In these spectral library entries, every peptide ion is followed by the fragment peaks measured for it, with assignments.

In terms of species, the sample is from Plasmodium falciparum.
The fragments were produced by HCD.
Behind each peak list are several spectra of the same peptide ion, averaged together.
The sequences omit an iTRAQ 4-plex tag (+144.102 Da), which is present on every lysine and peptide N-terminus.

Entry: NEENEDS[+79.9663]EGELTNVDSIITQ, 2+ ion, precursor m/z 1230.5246
	110.072 -> 14
	130.050 -> 44 y1-NH3
	136.076 -> 23
	145.109 -> 15 cleaved tag
	147.077 -> 85 y1
	170.045 -> 28
	186.124 -> 19 internal NV-CO
	197.129 -> 12 internal LT-H2O
	213.088 -> 12
	214.119 -> 20 internal NV
	215.140 -> 26 internal LT
	216.098 -> 26 internal TN
	229.094 -> 14
	230.114 -> 17 y2-H2O
	231.098 -> 18 y2-NH3
	248.125 -> 100 y2
	259.153 -> 16 b1
	270.145 -> 11
	291.215 -> 37
	298.140 -> 23 internal DSI-H2O
	316.151 -> 13 internal DSI
	343.198 -> 12 y3-H2O
	361.209 -> 11 y3
	388.196 -> 20 b2
	565.723 -> 14
	621.238 -> 11
	630.244 -> 28
	631.283 -> 48 b4
	632.277 -> 19 b4 isotope
	728.305 -> 15
	760.325 -> 62 b5
	843.866 -> 21
	875.352 -> 55 b6
	892.857 -> 20
	944.373 -> 24 b7-H3PO4
	1073.416 -> 38 b8-H3PO4
	1130.437 -> 14 b9-H3PO4
	1259.480 -> 44 b10-H3PO4
	1357.456 -> 16 b10
	1372.564 -> 17 b11-H3PO4
ID confidence: 99%

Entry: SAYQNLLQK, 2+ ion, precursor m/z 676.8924
	136.076 -> 18 imm Y
	145.109 -> 36 cleaved tag
	232.141 -> 14 b1
	291.215 -> 100 y1
	303.180 -> 10 b2
	378.247 -> 17
	401.263 -> 27 y2-H2O
	402.246 -> 61 y2-NH3
	419.272 -> 21 y2
	438.246 -> 32 a3
	466.242 -> 26 b3
	476.299 -> 13
	492.291 -> 26
	495.305 -> 10
	532.357 -> 73 y3
	534.279 -> 38
	547.336 -> 14
	561.311 -> 15
	566.306 -> 10 a4
	588.382 -> 12
	591.358 -> 10
	594.299 -> 47 b4
	605.315 -> 68
	615.281 -> 12
	615.785 -> 14
	645.440 -> 23 y4
	648.342 -> 13
	667.885 -> 19 precursor-H2O++
	668.380 -> 56 precursor-NH3++
	708.343 -> 40 b5
	718.399 -> 17
	719.380 -> 12
	759.484 -> 31 y5
	762.381 -> 11
	821.426 -> 34 b6
	834.483 -> 14
	870.519 -> 10 y6-NH3
	887.544 -> 16 y6
	934.503 -> 14 b7
	1208.680 -> 10
ID confidence: 99%

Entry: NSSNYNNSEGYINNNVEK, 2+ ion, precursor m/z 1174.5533
	110.072 -> 18
	136.076 -> 17 imm Y
	145.109 -> 34 cleaved tag
	173.512 -> 19
	175.120 -> 8
	212.067 -> 11
	226.120 -> 8
	228.184 -> 13
	229.094 -> 25 internal NN
	230.078 -> 7
	231.158 -> 7 a1
	259.153 -> 38 b1
	291.216 -> 100 y1
	343.138 -> 9 internal NNN
	346.186 -> 12 b2
	402.249 -> 23 y2-H2O
	415.209 -> 13 b3-H2O
	420.260 -> 54 y2
	433.218 -> 14 b3
	519.266 -> 8 a4
	519.330 -> 21 y3
	529.251 -> 11 b4-H2O
	547.262 -> 68 b4
	633.373 -> 18 y4
	682.331 -> 22 a5
	710.326 -> 34 b5
	747.415 -> 21 y5
	825.367 -> 8
	844.434 -> 12 y6-NH3
	861.458 -> 37 y6
	921.384 -> 7 b7-NH3
	938.412 -> 16 b7
	974.545 -> 13 y7
	1025.444 -> 8 b8
	1154.489 -> 12 b9
	1166.045 -> 18 precursor-NH3++
	1194.627 -> 15 y9
	1211.507 -> 9 b10
	1374.573 -> 8 b11
	1410.707 -> 7 y11
ID confidence: 99%

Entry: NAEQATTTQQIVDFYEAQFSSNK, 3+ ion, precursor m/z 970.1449
	101.071 -> 16 imm Q
	110.072 -> 18
	129.103 -> 16
	136.076 -> 78 imm Y
	145.109 -> 28 cleaved tag
	159.092 -> 17
	213.088 -> 16
	226.119 -> 17
	227.104 -> 21
	228.135 -> 16
	230.114 -> 54 internal TQ
	291.216 -> 100 y1
	293.114 -> 17 internal YE
	341.147 -> 30
	405.259 -> 36 y2
	459.233 -> 28 b3
	463.230 -> 18
	472.235 -> 23
	486.306 -> 33
	492.293 -> 37 y3
	579.325 -> 51 y4
	587.292 -> 45 b4
	587.370 -> 20
	599.391 -> 37
	605.380 -> 16
	609.300 -> 30 y9++
	658.330 -> 50 b5
	665.844 -> 16
	700.358 -> 27
	726.394 -> 42 y5
	741.366 -> 20 b6-H2O
	759.378 -> 37 b6
	762.457 -> 26
	842.414 -> 16 b7-H2O
	860.427 -> 17 b7
	876.499 -> 59
	925.487 -> 30 y7
	943.461 -> 18 b8-H2O
	1054.530 -> 21 y8
	1217.594 -> 36 b10
ID confidence: 99%

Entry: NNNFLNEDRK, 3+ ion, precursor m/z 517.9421
	110.071 -> 39
	136.076 -> 59
	145.109 -> 48 cleaved tag
	147.113 -> 17
	175.120 -> 29
	184.072 -> 23
	212.067 -> 31
	224.162 -> 37 y2++
	228.135 -> 27
	228.183 -> 19
	229.094 -> 44
	230.077 -> 22
	259.153 -> 22 b1
	272.173 -> 17
	281.676 -> 30 y3++
	291.216 -> 100 y1
	299.062 -> 94
	301.200 -> 17
	343.138 -> 12
	373.199 -> 18 b2
	373.245 -> 15
	387.243 -> 15
	402.249 -> 16
	404.301 -> 13
	405.260 -> 20
	447.318 -> 21 y2
	459.762 -> 11 y6++
	487.240 -> 52 b3
	512.268 -> 28 precursor-NH3+++
	533.295 -> 14 y7++
	590.318 -> 14 y8++
	606.313 -> 12 a4
	634.309 -> 29 b4
	640.313 -> 17
	647.340 -> 19 y9++
	695.346 -> 46
	704.361 -> 61
	788.404 -> 11 y5-NH3
	805.432 -> 20 y5
	918.517 -> 15 y6
ID confidence: 99%